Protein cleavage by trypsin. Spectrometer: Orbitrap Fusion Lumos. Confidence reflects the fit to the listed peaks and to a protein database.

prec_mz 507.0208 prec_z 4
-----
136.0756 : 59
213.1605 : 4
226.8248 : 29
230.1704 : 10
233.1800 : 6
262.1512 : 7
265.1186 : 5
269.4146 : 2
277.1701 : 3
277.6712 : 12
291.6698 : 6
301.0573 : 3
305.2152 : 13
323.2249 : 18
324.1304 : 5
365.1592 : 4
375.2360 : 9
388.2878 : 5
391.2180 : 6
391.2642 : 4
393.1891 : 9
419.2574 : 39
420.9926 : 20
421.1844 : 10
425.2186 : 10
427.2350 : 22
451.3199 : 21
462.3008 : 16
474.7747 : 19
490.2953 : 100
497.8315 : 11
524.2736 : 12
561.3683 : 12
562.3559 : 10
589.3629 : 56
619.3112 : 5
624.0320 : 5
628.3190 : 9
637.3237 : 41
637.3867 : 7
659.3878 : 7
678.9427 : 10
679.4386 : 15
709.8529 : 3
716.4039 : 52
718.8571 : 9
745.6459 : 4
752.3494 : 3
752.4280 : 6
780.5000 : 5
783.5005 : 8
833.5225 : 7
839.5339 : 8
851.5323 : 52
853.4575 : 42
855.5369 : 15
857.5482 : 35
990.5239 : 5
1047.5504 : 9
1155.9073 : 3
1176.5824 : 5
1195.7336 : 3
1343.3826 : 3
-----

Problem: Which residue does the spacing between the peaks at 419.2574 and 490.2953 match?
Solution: The residue mass of alanine (A) is 71.0371, which matches the gap of 71.0379.

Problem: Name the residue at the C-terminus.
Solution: Arginine, symbol R.

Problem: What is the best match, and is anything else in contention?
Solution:
  [+304.2071]-NAVYPEGHHGNAVLSR | 99%

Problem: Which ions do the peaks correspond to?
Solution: {"136.0756": "Imm-Y", "213.1605": "int(VL)", "262.1512": "y2", "305.2152": "whole tag", "324.1304": "int(EGH)", "375.2360": "y3", "391.2642": "a1", "419.2574": "b1", "421.1844": "int(PEGH)", "425.2186": "y12+++", "427.2350": "y8++", "462.3008": "a2", "490.2953": "b2", "524.2736": "y10++", "561.3683": "a3", "589.3629": "b3", "628.3190": "y12-H2O++", "637.3237": "y12++", "659.3878": "y6", "709.8529": "y13-H2O++", "716.4039": "y7", "718.8571": "y13++", "752.4280": "b4", "853.4575": "y8", "990.5239": "y9", "1047.5504": "y10", "1176.5824": "y11"}

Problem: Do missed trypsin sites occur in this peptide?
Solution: There are none.

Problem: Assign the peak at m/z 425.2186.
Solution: The peak at m/z 425.2186 is assigned to y12+++, which represents the last 12 residues (PEGHHGNAVLSR), charge 3+.

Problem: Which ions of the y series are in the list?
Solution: y2, y3, y6, y7, y8, y9, y10, y11, y12 and y13.